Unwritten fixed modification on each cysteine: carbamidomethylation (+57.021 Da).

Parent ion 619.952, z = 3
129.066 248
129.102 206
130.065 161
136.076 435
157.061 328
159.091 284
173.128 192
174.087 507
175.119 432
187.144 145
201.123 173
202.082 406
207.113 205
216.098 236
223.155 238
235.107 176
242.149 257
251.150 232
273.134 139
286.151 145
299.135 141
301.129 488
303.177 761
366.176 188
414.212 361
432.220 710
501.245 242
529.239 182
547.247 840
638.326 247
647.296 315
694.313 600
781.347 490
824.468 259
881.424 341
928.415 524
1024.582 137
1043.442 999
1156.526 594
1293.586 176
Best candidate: NSSLYHIDFSFDEQR
Probability correct: 99%
Modifications: none
Monoisotopic mass: 1856.8329 Da
Share of listed intensity explained: 78%
Residues whose order the peaks leave open: N1-S2, S3-Y5
Fragment ions: 136.076: immonium Y | 173.128: int(SL-CO) | 174.087: a2 | 175.119: y1 | 201.123: int(SL) | 202.082: b2 | 207.113: int(FS-CO) | 223.155: int(HI-CO) | 235.107: int(FS) | 251.150: int(HI) | 273.134: int(YH-CO) | 286.151: y2-NH3 | 301.129: int(YH) | 303.177: y2 | 366.176: int(HID) | 414.212: y3-H2O | 432.220: y3 | 501.245: int(SLYH) | 529.239: y4-H2O | 547.247: y4 | 647.296: y10²⁺ | 694.313: y5 | 781.347: y6 | 928.415: y7 | 1043.442: y8 | 1156.526: y9 | 1293.586: y10

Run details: Enzyme used for proteolysis: trypsin. Peptides were fragmented with HCD and the spectra were recorded on Q Exactive.